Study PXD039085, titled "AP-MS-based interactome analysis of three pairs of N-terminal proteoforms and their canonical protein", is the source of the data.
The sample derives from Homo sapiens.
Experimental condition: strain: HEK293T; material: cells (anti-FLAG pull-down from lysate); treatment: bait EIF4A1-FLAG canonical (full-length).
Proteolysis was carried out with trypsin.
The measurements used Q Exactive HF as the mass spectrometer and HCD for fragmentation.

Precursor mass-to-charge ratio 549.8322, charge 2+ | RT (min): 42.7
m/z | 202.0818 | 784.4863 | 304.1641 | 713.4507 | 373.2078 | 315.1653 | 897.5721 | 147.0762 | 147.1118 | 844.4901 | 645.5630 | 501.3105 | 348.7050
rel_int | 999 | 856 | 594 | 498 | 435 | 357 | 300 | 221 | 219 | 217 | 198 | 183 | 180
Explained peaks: 147.1118 y1, 373.2078 y3, 501.3105 y4, 713.4507 y6, 784.4863 y7, 897.5721 y8, 202.0818 b2, 315.1653 b3
First choice: SNLALVKPEK
Match confidence: probable, 90%
Formula: C49H87N13O15 | Share of listed intensity explained: 73% | Residues the ladder does not order: S1-N2, L5-V6, P8-E9